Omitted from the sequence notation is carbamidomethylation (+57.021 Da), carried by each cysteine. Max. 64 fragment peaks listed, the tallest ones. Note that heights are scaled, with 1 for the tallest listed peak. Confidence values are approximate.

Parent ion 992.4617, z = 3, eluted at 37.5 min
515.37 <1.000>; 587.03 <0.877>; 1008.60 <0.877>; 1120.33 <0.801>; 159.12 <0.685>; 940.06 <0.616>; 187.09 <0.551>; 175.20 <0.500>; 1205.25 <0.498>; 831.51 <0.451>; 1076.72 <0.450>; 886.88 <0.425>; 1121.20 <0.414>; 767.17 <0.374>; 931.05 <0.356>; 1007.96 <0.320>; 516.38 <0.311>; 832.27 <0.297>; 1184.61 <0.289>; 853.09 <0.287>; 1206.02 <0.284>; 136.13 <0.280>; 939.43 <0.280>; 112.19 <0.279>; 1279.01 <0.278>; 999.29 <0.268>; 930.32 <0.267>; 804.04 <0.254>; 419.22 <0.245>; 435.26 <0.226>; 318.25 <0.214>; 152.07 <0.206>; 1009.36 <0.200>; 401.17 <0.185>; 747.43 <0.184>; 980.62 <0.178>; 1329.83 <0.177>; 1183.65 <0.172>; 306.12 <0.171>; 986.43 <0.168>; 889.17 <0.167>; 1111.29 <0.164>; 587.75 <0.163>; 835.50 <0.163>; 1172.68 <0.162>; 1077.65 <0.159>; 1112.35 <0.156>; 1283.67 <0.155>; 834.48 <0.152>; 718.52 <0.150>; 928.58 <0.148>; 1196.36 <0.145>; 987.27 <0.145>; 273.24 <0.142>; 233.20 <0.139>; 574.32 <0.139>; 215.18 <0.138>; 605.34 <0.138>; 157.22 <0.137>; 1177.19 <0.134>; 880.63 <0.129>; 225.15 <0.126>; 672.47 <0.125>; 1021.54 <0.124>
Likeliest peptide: SVMTFGISHHTDETGSDAWREDGLVAR with an M+1 precursor
Reliability: fair, 70%
Other contenders: none of these (speculative, 30%)
Peak annotations: y1-H2O at 157.22, imm W at 159.12, y1 at 175.20, b2 at 187.09, b3 at 318.25, b4-H2O at 401.17, b4 at 419.22, y5 at 515.37, y5 13C at 516.38, y10(2+) at 587.03, b6-H2O at 605.34, y18(3+) at 672.47, y20(3+) at 747.43, y14(2+) at 767.17, y22(3+) at 804.04, y15(2+) at 831.51, b16-H2O(2+) at 835.50, y23(3+) at 853.09, y24(3+) at 886.88, y16(2+) at 889.17, y25(3+) or y17-H2O(2+) at 930.32, y17(2+) at 939.43, precursor-H2O(3+) at 986.43, y18(2+) at 1007.96, b19-H2O(2+) at 1021.54, y19(2+) at 1076.72, y20(2+) at 1120.33, y10 at 1172.68, y22(2+) at 1205.25, y23(2+) at 1279.01

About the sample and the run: The sample material stems from Escherichia coli. Sample details: material: cell pellet; medium: Mueller-Hinton II broth; time: overnight culture. Enzyme used for proteolysis: trypsin. How were the spectra acquired? On Orbitrap Fusion Lumos, using HCD. Fragment m/z values are accurate only to about 0.5.